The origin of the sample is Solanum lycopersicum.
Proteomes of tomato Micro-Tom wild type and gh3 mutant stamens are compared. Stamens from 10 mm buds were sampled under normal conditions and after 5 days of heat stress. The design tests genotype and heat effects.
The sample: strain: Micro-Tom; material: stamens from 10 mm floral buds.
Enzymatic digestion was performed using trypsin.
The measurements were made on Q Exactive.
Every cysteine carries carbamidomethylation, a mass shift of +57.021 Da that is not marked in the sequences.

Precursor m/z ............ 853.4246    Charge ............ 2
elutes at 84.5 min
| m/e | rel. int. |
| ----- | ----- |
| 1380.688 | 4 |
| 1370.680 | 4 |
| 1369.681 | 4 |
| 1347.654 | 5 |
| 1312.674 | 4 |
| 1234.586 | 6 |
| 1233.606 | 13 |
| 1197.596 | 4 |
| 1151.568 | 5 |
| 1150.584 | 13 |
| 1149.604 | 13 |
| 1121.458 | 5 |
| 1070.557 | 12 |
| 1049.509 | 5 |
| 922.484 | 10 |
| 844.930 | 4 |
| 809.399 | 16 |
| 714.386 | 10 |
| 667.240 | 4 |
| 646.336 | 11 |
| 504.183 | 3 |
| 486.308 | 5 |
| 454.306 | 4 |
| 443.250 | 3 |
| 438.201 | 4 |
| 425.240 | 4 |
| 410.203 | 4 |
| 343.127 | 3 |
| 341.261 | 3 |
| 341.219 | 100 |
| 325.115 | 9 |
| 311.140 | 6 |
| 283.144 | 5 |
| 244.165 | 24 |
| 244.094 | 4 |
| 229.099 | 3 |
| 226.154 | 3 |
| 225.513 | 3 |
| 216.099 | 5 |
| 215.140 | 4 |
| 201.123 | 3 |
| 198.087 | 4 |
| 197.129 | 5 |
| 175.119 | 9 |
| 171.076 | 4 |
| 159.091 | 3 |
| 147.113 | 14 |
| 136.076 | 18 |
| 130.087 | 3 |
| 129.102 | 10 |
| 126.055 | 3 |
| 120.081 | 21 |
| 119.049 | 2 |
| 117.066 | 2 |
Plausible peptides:
  QSGSLYSDWDILPPK - 99%
Modifications: none | Chemical formula: C78H116N18O25 | Monoisotopic mass: 1704.8359 Da | Error: -0.7 ppm | Share of listed intensity explained: 49% | Bond coverage: 7 of 14 | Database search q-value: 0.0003 | Protein match: Calreticulin (A0A3Q7ENN1) | Residues: 200-214 | Order not fixed by the main ion series: Q1-S2, G3-L5, S7-I11
Fragment annotation: 129.102: y1-H2O, 130.087: y1-NH3, 136.076: imm(Y), 147.113: y1, 159.091: imm(W), 198.087: b2-H2O, 201.123: internal-SL, 216.099: b2, 226.154: y2-H2O, 244.165: y2, 341.219: y3, 343.127: b4-NH3, 454.306: y4, 1070.557: y9, 1121.458: b10-H2O, 1233.606: y10